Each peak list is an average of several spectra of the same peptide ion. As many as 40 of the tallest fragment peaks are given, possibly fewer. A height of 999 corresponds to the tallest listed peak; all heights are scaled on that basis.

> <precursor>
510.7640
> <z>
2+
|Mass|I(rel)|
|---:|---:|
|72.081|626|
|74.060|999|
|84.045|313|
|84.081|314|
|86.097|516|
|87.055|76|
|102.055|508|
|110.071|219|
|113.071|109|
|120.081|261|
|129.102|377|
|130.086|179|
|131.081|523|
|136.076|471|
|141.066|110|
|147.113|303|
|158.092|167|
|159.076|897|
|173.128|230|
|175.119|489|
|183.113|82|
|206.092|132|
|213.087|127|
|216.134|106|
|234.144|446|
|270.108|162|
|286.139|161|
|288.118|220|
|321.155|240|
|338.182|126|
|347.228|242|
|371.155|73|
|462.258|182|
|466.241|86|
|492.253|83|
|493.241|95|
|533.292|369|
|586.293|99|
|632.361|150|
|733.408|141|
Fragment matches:
147.113  y1
234.144  y2
347.228  y3
462.258  y4
533.292  y5
632.361  y6
733.408  y7
159.076  b2
288.118  b3
129.102  y1-H2O
130.086  y1-NH3
216.134  y2-H2O
141.066  b2-H2O
270.108  b3-H2O
371.155  b4-H2O
74.060  a1
131.081  a2
286.139  internal-VAD
72.081  Imm-V
84.045  Imm-E-H2O
84.081  Imm-K-NH3
86.097  Imm-L/I
102.055  Imm-E
Likeliest peptide: TGETVADLSK
Confidence: 99%
Modified residues: none
Molecular formula: C42H73N11O18
Share of listed intensity explained: 72%
Backbone bonds with an ion: 8 of 9

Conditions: The analysed material came from Escherichia coli. Fragmentation type: HCD.